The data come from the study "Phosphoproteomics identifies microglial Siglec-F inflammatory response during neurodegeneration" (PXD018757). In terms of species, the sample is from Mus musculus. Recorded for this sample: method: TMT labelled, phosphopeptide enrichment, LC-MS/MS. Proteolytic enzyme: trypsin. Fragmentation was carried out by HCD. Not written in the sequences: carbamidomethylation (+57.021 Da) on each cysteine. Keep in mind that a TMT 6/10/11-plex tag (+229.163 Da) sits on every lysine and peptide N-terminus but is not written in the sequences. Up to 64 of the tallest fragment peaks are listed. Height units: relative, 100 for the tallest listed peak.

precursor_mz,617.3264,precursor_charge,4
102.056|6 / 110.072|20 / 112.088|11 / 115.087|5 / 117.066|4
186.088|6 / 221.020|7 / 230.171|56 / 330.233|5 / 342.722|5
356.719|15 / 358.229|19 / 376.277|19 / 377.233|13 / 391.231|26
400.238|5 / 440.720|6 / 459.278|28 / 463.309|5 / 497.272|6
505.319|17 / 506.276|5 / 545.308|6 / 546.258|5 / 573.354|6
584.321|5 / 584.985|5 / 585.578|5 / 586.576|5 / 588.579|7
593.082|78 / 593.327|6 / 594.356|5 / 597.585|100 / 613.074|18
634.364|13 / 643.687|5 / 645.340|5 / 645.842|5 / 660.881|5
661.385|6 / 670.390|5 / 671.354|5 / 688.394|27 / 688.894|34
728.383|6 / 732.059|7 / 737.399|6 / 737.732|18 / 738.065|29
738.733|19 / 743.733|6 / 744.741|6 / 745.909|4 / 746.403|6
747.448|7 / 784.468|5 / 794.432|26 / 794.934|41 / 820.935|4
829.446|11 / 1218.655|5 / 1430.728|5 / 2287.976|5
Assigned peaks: 376.28 [y1]; 505.32 [y2]; 634.36 [y3]; 747.45 [y4]; 594.36 [y8^2]; 688.39 [y10^2]; 745.91 [y11^2]; 794.43 [y12^2]; 358.23 [b1]; 459.28 [b2]; 356.72 [b4^2]; 546.26 [b7^2]; 737.40 [y11-17^2]; 391.23 [b5-98^2]; 497.27 [b7-98^2]; 330.23 [a1]; 613.07 [parent-17^4]; 102.06 [imm. E]; 112.09 [imm. R-17]; 230.17 [intact tag]; 688.89 [y10^2 13C]; 794.93 [y12^2 13C]
Potential peptides: {"QTPRS[Phospho]PDSTANVRIEEK": 0.99}
Modified residues: phosphorylation on S5
Monoisotopic mass: 2465.2681 Da
Matched intensity: 46%
Cleavages seen: 11 of 16
Protein match: SLIT-ROBO Rho GTPase-activating protein 2 (Srgap2, Q91Z67)
Location: 202-218
Protein's organism: Mus musculus
Observed mass: 2465.276 Da
Residues the ladder does not order: P3-R4, S8-T9, A10-R13